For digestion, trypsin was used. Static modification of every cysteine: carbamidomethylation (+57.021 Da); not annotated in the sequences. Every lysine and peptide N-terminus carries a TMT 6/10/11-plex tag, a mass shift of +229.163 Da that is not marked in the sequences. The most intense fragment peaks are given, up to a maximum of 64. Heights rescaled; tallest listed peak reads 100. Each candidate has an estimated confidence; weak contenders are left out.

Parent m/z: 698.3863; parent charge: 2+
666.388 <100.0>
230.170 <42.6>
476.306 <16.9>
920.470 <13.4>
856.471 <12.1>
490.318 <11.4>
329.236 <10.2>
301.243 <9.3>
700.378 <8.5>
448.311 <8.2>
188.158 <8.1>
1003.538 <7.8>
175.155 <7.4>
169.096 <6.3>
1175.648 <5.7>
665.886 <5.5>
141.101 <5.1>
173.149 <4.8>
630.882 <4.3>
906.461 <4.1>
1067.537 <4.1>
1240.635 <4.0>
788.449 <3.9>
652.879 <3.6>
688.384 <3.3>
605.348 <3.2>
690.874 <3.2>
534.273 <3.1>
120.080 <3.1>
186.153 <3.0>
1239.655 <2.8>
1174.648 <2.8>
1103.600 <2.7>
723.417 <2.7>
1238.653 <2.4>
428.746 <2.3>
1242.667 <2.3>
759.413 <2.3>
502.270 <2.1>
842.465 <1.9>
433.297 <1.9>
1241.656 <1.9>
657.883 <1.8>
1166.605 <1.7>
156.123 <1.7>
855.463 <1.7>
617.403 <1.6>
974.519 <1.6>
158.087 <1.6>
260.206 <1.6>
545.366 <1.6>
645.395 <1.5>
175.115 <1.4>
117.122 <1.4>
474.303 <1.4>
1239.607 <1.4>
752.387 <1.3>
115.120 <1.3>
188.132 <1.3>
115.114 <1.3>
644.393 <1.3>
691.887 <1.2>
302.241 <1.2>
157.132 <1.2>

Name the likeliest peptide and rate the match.
VFPAM[Oxidation]DGGK [0.99]

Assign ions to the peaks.
433.30 y2 | 490.32 y3 | 605.35 y4 | 752.39 y5 | 920.47 y7 | 1067.54 y8 | 534.27 y8 2+ | 329.24 b1 | 476.31 b2 | 644.39 b4 | 906.46 b6 | 688.38 y5-CH4SO | 856.47 y7-CH4SO | 1003.54 y8-CH4SO | 842.47 b6-CH4SO | 301.24 a1 | 448.31 a2 | 545.37 a3 | 666.39 p-CH4SO 2+ | 120.08 immonium F | 230.17 cleaved tag

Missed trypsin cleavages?
No missed cleavages.